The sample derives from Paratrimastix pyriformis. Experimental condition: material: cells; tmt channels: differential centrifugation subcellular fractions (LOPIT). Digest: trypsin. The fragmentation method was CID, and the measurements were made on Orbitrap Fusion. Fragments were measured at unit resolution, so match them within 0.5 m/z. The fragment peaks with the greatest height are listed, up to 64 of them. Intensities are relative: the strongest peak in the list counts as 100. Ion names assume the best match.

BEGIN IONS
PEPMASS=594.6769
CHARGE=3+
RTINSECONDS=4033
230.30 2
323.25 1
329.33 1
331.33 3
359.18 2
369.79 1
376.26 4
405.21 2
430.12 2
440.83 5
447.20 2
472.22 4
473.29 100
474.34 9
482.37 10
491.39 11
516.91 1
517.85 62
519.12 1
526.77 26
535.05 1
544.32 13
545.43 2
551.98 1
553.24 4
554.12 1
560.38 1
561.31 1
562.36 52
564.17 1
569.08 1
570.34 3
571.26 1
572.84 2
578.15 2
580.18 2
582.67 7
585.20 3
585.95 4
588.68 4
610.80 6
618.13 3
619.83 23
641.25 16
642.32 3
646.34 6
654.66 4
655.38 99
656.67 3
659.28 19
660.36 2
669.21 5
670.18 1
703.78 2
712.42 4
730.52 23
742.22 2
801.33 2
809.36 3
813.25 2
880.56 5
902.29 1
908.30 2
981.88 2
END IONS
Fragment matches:
mz,ion
376.26,y1
473.29,y2
544.32,y3
659.28,y4
730.52,y5
331.33,b1
570.34,b4
641.25,b5
809.36,b7
405.21,b7 2+
880.56,b8
440.83,b8 2+
491.39,b9 2+
526.77,b10 2+
562.36,b11 2+
619.83,b12 2+
655.38,b13 2+
359.18,y1-NH3
712.42,y5-H2O
482.37,b9-H2O 2+
517.85,b10-H2O 2+
610.80,b12-H2O 2+
646.34,b13-H2O 2+
474.34,y2 isotope
545.43,y3 isotope
571.26,b4 isotope
660.36,y4 isotope
ID: [+229.1629]-TPAAAPAATAADAPK[+229.1629] - almost certain, 99%
Formula: C73[13C]8H134N18[15N]2O24
Calculated mass: 1781.0089 Da
Mass error: -0.0 ppm
Explained intensity: 86%
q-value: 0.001
Source protein: Topoisomerase I C-terminal domain-containing protein (PAPYR_2205, A0ABQ8UPT7)
Position in protein: 31-45
Measured neutral mass: 1781.009 Da